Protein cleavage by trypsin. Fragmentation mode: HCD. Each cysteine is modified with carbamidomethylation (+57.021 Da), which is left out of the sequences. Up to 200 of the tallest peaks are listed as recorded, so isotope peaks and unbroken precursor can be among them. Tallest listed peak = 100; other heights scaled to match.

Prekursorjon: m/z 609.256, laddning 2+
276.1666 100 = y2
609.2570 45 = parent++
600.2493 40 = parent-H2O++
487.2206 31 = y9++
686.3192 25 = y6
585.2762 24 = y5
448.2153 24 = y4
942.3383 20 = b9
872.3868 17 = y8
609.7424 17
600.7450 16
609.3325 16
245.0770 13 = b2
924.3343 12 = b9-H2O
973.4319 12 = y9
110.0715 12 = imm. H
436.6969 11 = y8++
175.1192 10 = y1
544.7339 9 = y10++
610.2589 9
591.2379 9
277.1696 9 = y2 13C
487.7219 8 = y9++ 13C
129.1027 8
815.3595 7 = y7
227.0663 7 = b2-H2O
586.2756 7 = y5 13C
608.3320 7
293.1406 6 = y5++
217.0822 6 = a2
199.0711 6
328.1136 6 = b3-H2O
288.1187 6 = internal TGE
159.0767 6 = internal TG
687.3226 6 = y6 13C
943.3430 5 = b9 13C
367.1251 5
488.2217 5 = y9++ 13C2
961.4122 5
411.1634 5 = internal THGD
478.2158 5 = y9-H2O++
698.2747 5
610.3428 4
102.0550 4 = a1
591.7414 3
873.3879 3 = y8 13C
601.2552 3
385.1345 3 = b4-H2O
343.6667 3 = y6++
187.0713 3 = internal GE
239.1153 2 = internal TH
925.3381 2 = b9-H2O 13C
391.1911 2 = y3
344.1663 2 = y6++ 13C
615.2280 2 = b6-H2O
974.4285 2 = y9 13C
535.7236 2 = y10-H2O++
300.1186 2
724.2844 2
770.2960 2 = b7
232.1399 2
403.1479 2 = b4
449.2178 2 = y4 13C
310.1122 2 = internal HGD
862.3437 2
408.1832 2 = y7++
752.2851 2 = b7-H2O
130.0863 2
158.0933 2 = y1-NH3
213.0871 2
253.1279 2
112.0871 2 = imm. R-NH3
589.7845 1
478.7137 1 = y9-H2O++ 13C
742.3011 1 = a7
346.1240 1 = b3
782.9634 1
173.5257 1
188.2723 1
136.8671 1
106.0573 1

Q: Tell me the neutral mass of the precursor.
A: Using (m/z − 1.00728) × 2, the mass is 1216.497 Da.

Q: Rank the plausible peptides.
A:
1) EDTGETHGDTR [99%]

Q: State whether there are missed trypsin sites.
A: No.

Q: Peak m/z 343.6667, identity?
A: m/z 343.6667: y6++, the last 6 residues (THGDTR), charge 2+.

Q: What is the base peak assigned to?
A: At m/z 276.1666: y2, corresponding to the last 2 residues (TR), charge 1+.

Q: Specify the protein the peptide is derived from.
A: Serum response factor-binding protein 1 (SRFBP1, Q8NEF9), residues 317 to 327.